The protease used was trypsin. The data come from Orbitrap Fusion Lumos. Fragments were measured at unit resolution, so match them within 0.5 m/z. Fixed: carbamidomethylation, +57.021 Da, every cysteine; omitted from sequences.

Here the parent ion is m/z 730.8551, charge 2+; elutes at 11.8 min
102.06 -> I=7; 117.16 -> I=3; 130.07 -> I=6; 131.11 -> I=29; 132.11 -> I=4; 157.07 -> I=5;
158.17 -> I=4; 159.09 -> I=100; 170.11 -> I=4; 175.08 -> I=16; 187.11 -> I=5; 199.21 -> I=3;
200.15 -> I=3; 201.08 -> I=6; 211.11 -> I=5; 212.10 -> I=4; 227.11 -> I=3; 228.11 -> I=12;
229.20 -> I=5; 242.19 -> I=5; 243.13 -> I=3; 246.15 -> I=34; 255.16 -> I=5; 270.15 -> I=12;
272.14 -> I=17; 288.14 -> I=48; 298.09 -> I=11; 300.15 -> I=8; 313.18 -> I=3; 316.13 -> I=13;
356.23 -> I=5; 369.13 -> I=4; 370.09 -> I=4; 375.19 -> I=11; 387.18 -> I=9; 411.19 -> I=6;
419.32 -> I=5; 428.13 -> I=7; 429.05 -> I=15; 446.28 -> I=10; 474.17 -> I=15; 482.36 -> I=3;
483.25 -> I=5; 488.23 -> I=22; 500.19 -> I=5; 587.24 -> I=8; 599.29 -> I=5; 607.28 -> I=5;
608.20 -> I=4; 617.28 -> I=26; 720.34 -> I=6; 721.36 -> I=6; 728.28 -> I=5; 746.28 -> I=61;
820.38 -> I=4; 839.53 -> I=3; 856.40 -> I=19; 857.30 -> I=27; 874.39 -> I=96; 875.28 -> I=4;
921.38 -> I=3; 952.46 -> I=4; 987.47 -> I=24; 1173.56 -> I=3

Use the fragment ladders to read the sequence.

With m/z 730.8551 and charge 2+, the precursor has a neutral mass of 1459.696 Da.

y series, read from the C-terminus, starting from water plus a proton (19.018):
y1 175.08: +156.06 = R
y2 246.15: +71.07 = A
y3 375.19: +129.04 = E
y4 488.23: +113.04 = L/I
y5 617.28: +129.05 = E
y6 746.28: +129.00 = E
y7 874.39: +128.11 = K/Q
y8 987.47: +113.08 = L/I
y9 1173.56: +186.09 = W
Difference between MH+ and the last y ion: 287.14 = possibly M + R, or T + W

b ladder (N-terminus first), start = proton (1.007):
b(n) 288.14: +287.13 = possibly M + R, or T + W
b(n) 474.17: +186.03 = W
b(n) 587.24: +113.07 = L/I

Together the steps give [287.13]WL(K/Q)EELEAR, with each open stretch written as its mass. Each L may be isoleucine.

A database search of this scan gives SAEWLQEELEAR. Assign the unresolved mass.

The gap of 287.13 is SAE, calculated 287.112.
The peptide's calculated mass is 1459.694 Da.

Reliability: 99%
Labelled peaks:
131.11: a2
157.07: y1-H2O
175.08: y1
228.11: y2-H2O
246.15: y2
270.15: b3-H2O
288.14: b3
375.19: y3
446.28: a4
474.17: b4
488.23: y4
587.24: b5
599.29: y5-H2O
617.28: y5
728.28: y6-H2O
746.28: y6
856.40: y7-H2O
857.30: y7-NH3
874.39: y7
875.28: y7 iso1
987.47: y8
1173.56: y9